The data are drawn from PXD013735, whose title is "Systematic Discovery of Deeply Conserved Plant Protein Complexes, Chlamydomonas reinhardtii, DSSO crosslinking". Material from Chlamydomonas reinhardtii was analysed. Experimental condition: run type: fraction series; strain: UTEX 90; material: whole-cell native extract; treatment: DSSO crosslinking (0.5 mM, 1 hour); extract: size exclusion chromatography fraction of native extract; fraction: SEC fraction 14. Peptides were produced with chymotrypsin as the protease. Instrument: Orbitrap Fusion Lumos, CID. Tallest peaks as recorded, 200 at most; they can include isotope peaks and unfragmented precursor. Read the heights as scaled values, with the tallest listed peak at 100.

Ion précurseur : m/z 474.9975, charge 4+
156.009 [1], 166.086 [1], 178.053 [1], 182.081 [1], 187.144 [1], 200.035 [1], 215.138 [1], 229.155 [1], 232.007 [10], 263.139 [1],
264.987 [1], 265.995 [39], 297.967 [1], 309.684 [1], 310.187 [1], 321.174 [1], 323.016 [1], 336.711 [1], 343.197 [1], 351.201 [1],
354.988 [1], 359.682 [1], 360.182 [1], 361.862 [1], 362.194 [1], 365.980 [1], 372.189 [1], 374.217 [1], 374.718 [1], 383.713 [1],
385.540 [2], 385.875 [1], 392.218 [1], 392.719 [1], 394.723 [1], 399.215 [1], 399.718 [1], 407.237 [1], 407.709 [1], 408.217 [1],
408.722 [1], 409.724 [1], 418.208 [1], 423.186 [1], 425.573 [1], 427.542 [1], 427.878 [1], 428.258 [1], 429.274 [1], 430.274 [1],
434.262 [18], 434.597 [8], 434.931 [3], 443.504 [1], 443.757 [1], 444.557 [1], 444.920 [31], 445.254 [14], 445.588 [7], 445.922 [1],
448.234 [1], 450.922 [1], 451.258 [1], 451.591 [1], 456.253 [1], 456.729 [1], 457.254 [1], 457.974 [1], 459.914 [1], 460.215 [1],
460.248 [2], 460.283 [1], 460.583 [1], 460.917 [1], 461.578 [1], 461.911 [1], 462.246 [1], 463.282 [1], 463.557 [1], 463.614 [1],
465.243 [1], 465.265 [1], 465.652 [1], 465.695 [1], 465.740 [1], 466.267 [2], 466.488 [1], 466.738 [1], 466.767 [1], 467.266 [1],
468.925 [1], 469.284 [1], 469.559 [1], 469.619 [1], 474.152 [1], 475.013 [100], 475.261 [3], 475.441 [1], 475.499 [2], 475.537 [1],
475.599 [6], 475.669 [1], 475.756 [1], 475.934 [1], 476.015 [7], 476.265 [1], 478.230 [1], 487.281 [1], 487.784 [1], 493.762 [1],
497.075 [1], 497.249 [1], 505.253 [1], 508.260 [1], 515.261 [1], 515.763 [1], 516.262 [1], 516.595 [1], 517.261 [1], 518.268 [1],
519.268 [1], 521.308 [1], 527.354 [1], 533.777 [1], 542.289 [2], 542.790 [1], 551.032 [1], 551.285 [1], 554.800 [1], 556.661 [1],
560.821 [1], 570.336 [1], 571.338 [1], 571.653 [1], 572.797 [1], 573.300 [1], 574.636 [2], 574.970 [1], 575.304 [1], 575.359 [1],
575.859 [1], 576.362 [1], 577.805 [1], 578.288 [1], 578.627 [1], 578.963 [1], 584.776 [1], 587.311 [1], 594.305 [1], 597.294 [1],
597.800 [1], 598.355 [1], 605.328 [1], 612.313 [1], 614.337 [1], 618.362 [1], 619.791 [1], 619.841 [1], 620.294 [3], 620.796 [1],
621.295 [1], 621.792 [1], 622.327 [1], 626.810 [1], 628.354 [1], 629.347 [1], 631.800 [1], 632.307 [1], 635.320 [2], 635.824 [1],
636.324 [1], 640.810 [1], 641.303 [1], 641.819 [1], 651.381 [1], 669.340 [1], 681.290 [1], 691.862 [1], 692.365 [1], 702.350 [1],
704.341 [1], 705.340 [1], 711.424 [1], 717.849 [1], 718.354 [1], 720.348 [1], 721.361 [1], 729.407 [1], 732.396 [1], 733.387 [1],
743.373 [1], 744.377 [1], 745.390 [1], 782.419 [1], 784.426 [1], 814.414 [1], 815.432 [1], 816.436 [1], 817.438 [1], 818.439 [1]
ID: HYTIIDAPGHRDFIKN, probability 75%
Observed mass: 1895.961 Da
Marked peaks: y9+++ 361.86, y9+++ iso1 362.19, b6++ 372.19, y10+++ 385.54, y10+++ iso1 385.88, b7++ 407.71, y12+++ 461.58, y12+++ iso1 461.91, y12+++ iso2 462.25, y8++ 493.76, b4-H2O 497.25, b4 515.26, b4 iso1 516.26, b4 iso2 517.26, y4 521.31, y9-NH3++ 533.78, y9++ 542.29, y9++ iso1 542.79, y10++ 577.81, y15+++ 587.31, y11-NH3++ 626.81, y11++ 635.32, y11++ iso1 635.82, y11++ iso2 636.32, y12++ 691.86, y12++ iso1 692.37, b6 743.37, b6 iso1 744.38, b7 814.41